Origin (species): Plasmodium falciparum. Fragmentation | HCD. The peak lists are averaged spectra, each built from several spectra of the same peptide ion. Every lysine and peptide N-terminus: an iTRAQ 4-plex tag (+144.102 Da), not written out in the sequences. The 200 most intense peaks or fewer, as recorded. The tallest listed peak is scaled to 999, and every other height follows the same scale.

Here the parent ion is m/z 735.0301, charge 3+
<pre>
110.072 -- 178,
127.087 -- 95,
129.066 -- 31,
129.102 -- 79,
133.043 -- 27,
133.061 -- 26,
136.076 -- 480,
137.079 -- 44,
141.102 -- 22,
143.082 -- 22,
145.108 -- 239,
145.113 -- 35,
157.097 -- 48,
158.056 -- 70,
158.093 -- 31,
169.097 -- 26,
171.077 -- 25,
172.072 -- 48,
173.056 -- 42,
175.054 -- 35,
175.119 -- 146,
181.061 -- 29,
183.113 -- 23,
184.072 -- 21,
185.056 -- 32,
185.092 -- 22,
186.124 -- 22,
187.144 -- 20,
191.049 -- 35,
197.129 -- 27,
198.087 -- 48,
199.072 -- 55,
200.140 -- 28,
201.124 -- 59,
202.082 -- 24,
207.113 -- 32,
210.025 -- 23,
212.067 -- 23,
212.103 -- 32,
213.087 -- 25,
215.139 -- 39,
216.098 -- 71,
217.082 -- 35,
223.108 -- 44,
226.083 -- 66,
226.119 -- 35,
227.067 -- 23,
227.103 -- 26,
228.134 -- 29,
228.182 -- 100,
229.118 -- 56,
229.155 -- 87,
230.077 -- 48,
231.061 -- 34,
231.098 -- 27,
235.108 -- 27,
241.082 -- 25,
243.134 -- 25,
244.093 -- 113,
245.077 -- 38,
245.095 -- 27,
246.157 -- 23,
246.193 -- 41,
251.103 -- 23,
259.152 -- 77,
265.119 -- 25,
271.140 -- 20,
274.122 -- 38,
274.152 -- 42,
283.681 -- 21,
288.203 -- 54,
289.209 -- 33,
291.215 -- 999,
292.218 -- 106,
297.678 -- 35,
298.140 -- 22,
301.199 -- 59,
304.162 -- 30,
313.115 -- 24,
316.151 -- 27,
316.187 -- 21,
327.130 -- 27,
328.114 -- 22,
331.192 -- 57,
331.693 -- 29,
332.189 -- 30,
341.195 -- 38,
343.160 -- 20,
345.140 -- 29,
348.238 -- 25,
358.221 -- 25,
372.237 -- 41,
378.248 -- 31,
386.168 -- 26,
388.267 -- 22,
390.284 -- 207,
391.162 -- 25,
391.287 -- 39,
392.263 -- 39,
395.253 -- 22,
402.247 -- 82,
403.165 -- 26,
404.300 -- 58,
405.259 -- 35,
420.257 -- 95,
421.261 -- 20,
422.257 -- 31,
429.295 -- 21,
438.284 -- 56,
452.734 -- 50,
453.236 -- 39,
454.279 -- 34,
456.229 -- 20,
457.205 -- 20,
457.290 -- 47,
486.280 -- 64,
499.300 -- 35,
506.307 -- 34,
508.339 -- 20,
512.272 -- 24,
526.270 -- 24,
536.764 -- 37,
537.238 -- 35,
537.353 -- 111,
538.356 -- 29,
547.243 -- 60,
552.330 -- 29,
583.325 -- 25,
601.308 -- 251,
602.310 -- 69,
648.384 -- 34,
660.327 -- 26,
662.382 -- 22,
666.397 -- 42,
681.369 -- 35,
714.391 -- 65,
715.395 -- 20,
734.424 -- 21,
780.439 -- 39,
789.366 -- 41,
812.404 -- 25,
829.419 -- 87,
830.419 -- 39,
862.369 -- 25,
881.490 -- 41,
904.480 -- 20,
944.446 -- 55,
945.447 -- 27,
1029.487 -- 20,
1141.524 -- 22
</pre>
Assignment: NLNDLDDQSYTNEFVK, confident
PTMs: only the fixed ones
Elemental formula: C90[13C]6H147N23[15N]2O34
Calculated monoisotopic mass: 2202.0684 Da
Assigned peaks: {"291.22": "y1+", "136.08": "Imm-Y", "601.31": "b4+", "145.11": "whole tag", "390.28": "y2+", "537.35": "y3+", "292.22": "y1+ isotope", "829.42": "b6+", "259.15": "b1+", "602.31": "b4+ isotope", "714.39": "b5+", "486.28": "b3+", "944.45": "b7+", "137.08": "Imm-Y isotope", "666.40": "y4+", "881.49": "y6+", "372.24": "b2+", "780.44": "y5+", "830.42": "b6+ isotope", "391.29": "y2+ isotope", "648.38": "y4-H2O+", "538.36": "y3+ isotope", "345.14": "TNE internal", "327.13": "TNE-H2O internal", "945.45": "b7+ isotope", "391.16": "NEF internal", "1141.52": "b9-H2O+", "715.40": "b5+ isotope", "343.16": "LND internal"}